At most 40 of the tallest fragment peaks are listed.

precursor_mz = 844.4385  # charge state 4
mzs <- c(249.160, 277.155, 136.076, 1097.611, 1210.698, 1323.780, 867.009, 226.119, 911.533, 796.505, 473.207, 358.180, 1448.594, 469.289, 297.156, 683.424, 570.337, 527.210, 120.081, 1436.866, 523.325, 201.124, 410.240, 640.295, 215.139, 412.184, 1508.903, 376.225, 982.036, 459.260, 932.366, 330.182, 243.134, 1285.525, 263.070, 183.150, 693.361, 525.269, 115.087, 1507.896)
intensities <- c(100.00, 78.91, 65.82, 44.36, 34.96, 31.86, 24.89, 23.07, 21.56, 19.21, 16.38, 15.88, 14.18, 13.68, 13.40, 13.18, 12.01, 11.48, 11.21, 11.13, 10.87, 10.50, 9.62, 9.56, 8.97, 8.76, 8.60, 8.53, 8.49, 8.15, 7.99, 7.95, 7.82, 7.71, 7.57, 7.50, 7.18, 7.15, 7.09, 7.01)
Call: YLVTFSPLM[Oxidation]DTQDDPQAIIIWDILTGHKK
Assignment confidence: 99%
Molecular formula: C155H240N36O46S | Theoretical neutral mass: 3373.7268 Da | Backbone bonds with an ion: 14 of 28 | Protein: Eukaryotic translation initiation factor 3 subunit B (EIF3B, P55884) | Protein's organism: Homo sapiens | Measured neutral mass: 3373.725 Da
Interpreted peaks: [(469.289, "y4"), (570.337, "y5"), (683.424, "y6"), (796.505, "y7"), (911.533, "y8"), (1097.611, "y9"), (1210.698, "y10"), (1323.780, "y11"), (1436.866, "y12"), (1507.896, "y13"), (867.009, "y15²⁺"), (982.036, "y17²⁺"), (277.155, "b2"), (376.225, "b3"), (459.260, "b4-H2O"), (693.361, "b6-H2O"), (249.160, "a2"), (201.124, "int VT"), (215.139, "int LT"), (226.119, "int PQ"), (263.070, "int M[Oxidation]D"), (297.156, "int PQA"), (358.180, "int PLM[Oxidation]"), (410.240, "int PQAI"), (412.184, "int DPQA"), (473.207, "int PLM[Oxidation]D"), (523.325, "int PQAII"), (120.081, "imm(F)"), (136.076, "imm(Y)"), (1508.903, "y13 iso1")]

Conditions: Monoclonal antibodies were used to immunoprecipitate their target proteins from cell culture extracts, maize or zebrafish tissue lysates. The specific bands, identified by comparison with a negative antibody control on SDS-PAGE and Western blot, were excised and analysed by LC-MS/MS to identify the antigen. Sample conditions: material: SDS-PAGE gel band of immunoprecipitate; treatment: immunoprecipitation with monoclonal antibody; extract: antibody pull-down, in-gel digest. Digestion of the proteins employed trypsin. The data were collected using HCD fragmentation.